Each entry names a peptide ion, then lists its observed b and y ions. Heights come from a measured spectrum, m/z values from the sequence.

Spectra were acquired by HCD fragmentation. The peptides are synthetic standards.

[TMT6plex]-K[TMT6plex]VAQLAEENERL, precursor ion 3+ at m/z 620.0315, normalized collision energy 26
132.10 6 [y(1)]
288.20 35 [y(2)]
294.22 22 [b(1)++]
343.75 32 [b(2)++]
379.27 71 [b(3)++]
417.25 12 [y(3)]
443.30 100 [b(4)++]
499.84 75 [b(5)++]
531.29 24 [y(4)]
535.36 72 [b(6)++]
599.88 61 [b(7)++]
660.33 24 [y(5)]
664.40 67 [b(8)++]
721.42 22 [b(9)++]
785.95 43 [b(10)++]
789.37 25 [y(6)]
860.41 52 [y(7)]
973.49 23 [y(8)]
1101.55 22 [y(9)]

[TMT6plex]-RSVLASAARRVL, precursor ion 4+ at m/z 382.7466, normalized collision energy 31
132.10 5 [y(1)]
193.64 15 [b(1)++]
231.17 2 [y(2)]
237.16 7 [b(2)++]
272.19 1 [y(4)++]
281.84 1 [y(8)+++]
286.69 5 [b(3)++]
343.23 20 [y(6)++]
378.75 32 [b(5)++]
381.24 7 [b(9)+++]
381.57 3 [y(11)+++]
386.74 13 [y(7)++]
422.26 100 [y(8)++]
433.27 5 [b(10)+++]
457.78 17 [b(7)++]
466.29 4 [b(11)+++]
478.80 45 [y(9)++]
493.30 2 [b(8)++]
528.34 11 [y(10)++]
571.35 2 [b(9)++]
571.85 10 [y(11)++]
685.45 1 [y(6)]
843.52 2 [y(8)]

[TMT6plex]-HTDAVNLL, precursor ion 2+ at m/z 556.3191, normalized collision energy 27
245.19 6 [y(2)]
327.67 10 [b(4)++]
359.23 2 [y(3)]
377.21 14 [b(5)++]
434.23 100 [b(6)++]
490.77 33 [b(7)++]
583.30 3 [b(3)]
654.34 8 [b(4)]
753.41 14 [b(5)]
867.45 15 [b(6)]

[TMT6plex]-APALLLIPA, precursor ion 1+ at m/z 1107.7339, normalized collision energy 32
187.11 2 [y(2)]
301.21 25 [b(1)]
398.26 2 [b(2)]
469.30 12 [b(3)]
582.38 36 [b(4)]
695.47 69 [b(5)]
808.55 100 [b(6)]
921.63 38 [b(7)]

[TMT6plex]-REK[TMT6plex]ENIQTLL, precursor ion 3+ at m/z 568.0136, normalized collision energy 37
132.10 25 [y(1)]
193.64 2 [b(1)++]
245.19 20 [y(2)]
258.16 2 [b(2)++]
386.27 2 [b(1)]
436.79 3 [b(3)++]
501.31 15 [b(4)++]
515.31 23 [b(2)]
558.33 34 [b(5)++]
614.87 30 [b(6)++]
678.90 100 [b(7)++]
729.43 51 [b(8)++]
785.97 7 [b(9)++]

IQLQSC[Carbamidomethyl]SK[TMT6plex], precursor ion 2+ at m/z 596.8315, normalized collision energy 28
242.15 98 [b(2)]
355.23 17 [b(3)]
355.69 2 [y(4)++]
376.28 46 [y(1)]
419.72 3 [y(5)++]
463.31 33 [y(2)]
476.26 4 [y(6)++]
483.29 2 [b(4)]
540.29 3 [y(7)++]
570.32 2 [b(5)]
623.34 37 [y(3)]
710.37 100 [y(4)]
838.43 44 [y(5)]
951.51 70 [y(6)]

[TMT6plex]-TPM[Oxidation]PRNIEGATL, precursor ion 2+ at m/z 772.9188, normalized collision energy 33
132.10 3 [y(1)]
233.15 20 [y(2)]
304.19 1 [y(3)]
331.22 100 [b(1)]
471.76 3 [b(6)++]
490.25 2 [y(5)]
528.30 3 [b(7)++]
575.31 10 [b(3)]
592.82 32 [b(8)++]
607.81 6 [y(11)++]
621.33 4 [b(9)++]
656.85 19 [b(10)++]
707.37 29 [b(11)++]
828.46 1 [b(5)]
970.53 8 [y(9)]
1214.62 28 [y(11)]
1312.69 2 [b(10)]